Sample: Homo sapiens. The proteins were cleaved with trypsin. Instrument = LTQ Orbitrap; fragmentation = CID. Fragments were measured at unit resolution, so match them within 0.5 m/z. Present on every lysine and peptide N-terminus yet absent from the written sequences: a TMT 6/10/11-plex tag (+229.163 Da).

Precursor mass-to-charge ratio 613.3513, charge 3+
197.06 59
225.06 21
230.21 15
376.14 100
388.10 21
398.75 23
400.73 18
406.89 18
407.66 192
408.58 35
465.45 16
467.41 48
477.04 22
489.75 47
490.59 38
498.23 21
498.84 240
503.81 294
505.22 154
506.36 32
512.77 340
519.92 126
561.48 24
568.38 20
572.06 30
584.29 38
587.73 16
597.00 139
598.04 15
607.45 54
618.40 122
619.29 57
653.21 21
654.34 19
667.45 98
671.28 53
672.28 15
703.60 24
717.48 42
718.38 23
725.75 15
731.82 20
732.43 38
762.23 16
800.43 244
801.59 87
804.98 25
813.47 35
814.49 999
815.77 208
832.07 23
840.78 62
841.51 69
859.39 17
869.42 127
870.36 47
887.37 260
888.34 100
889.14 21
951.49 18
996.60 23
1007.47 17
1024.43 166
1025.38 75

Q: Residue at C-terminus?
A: K, lysine.

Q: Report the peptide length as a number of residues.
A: Residue count: 13.

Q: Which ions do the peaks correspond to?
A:
376.14,y1
505.22,y2
618.40,y3
717.48,y4
814.49,y5
407.66,y5^2
951.49,y6
519.92,y7^2
584.29,y8^2
388.10,b2
671.28,b5
800.43,b6
887.37,b7
1024.43,b8
512.77,b8^2
667.45,b11^2
731.82,b12^2
653.21,b5-18
869.42,b7-18
503.81,b8-18^2
506.36,y2 isotope
619.29,y3 isotope
672.28,b5 isotope
718.38,y4 isotope
801.59,b6 isotope
870.36,b7-18 isotope
888.34,b7 isotope
1025.38,b8 isotope

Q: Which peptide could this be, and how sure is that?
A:
#1 SAPSVESHPVLEK	confident, 99%